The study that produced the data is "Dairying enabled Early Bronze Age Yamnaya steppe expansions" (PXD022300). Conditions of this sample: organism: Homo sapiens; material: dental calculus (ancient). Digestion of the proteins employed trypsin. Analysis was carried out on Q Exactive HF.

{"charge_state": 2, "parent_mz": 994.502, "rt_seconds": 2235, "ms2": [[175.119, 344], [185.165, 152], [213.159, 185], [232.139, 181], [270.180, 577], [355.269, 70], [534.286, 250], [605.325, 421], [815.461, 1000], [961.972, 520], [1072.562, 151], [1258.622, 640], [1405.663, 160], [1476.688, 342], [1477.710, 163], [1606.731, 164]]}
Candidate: IVGIEAM[Oxidation]GEEQPIATNATK
Confidence: firm, 99%
Modifications: oxidation on M7
Elemental formula: C84H142N22O31S
Intensity explained: 73%
Backbone bonds with an ion: 9 of 18
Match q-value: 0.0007
Order taken from the database: I1-V2, I4-E5, G8-E9, E10-Q11, P12-I13, T15-K19
Ion assignments: 534.286 is y5, 605.325 is y6, 815.461 is y8, 1072.562 is y10, 1258.622 is y12, 1405.663 is y13, 1476.688 is y14, 213.159 is b2, 270.180 is b3, 185.165 is a2